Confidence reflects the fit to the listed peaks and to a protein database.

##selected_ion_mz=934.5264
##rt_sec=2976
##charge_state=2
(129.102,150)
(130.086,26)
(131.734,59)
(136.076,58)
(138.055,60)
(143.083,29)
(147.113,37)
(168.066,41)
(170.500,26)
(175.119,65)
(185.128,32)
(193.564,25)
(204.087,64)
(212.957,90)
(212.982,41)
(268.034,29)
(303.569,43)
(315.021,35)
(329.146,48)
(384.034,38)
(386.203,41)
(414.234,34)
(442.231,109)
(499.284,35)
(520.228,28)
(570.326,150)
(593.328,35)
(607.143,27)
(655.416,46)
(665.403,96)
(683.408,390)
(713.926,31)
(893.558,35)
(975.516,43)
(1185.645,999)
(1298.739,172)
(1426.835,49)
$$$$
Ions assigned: 175.119 (y1 +R), 975.516 (y8), 1185.645 (y10 +PL), 593.328 (y10^2), 1298.739 (y11 +I), 1426.835 (y12 +K), 713.926 (y12^2), 185.128 (b2 +IA), 442.231 (b5 +AGE), 570.326 (b6 +K), 683.408 (b7 +I), 893.558 (b9 +PL), 665.403 (b7-H2O), 414.234 (a5), 655.416 (a7), 143.083 (internal AA), 329.146 (internal AAGE), 386.203 (internal AGEK)
Interpretation: IAAGEKIPLSQEEITLR
Match probability: 90%
Other candidates: none
Elemental formula: C82H142N22O27 | Precursor mass error: -1.7 ppm | Explained intensity: 72% | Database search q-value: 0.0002 | Source protein: Methylcrotonoyl-CoA carboxylase subunit alpha, mitochondrial (MCCC1, E1BGC1) | Position in protein: 386-402 | Organism: Bos taurus

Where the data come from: Sample organism: Bos taurus. Conditions of this sample: strain: German Holstein; material: kidney cortex and medulla; medium: total mixed ration, 15% crude protein. Peptides were generated by digestion with trypsin. Spectra were acquired on Q Exactive HF.